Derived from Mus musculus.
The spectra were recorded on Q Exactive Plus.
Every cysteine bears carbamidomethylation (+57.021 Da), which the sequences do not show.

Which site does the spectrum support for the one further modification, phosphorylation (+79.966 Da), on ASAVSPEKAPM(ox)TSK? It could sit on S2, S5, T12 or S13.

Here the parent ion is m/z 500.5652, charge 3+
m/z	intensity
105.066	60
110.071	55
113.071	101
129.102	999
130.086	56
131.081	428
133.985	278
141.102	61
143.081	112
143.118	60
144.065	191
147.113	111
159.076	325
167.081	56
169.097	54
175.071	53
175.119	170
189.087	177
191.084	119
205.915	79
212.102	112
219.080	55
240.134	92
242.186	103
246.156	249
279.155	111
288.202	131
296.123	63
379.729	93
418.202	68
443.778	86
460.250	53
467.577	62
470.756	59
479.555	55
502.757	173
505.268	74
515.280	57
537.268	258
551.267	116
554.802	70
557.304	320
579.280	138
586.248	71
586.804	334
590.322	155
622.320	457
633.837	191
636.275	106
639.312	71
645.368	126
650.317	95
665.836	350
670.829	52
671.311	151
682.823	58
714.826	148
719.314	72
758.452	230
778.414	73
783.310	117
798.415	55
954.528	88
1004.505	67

The modified residue is S5: ASAVS(ph)PEKAPM(ox)TSK. The site that agrees with b2 at 159.076 and y12++ at 671.311 is S5 and not S2. The modification must be on S5, not on T12, to fit y9++ at 502.757, y5 at 579.280 and y6 at 650.317. Supporting ion data: y9++ at 502.757, y5 at 579.280 and y6 at 650.317. Fit: S5, not S13.

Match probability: 99%
Annotated peaks:
129.10: y1-H2O
130.09: y1-NH3
131.08: a2
147.11: y1
159.08: b2
212.10: b3-H2O
470.76: y9-CH4SO++
502.76: y9++
515.28: y5-CH4SO
537.27: y10-H3PO4++
579.28: y5
586.80: y11-H3PO4++
622.32: y12-H3PO4++
639.31: y12-CH4SO++
650.32: y6
665.84: y13-H3PO4++
671.31: y12++
682.82: y13-CH4SO++
714.83: y13++
778.41: y7
1004.51: y9